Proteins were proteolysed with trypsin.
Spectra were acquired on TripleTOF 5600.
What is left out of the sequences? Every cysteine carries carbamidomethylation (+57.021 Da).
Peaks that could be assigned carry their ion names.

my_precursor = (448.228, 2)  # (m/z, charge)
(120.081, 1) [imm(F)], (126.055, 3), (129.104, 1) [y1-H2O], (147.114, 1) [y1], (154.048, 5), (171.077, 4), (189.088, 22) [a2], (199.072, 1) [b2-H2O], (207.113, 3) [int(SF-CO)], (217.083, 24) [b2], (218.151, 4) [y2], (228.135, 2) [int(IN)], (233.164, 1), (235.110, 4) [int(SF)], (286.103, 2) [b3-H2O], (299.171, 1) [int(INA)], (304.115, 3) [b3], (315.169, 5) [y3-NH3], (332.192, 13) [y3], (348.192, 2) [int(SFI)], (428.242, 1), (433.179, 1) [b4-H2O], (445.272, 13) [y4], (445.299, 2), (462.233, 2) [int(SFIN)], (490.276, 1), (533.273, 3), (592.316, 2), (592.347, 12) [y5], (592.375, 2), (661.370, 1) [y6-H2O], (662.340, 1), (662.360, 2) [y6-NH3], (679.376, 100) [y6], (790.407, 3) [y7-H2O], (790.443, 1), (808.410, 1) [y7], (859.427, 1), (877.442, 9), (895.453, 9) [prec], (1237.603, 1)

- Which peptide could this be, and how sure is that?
  SESFINAK
Confidence: 0.99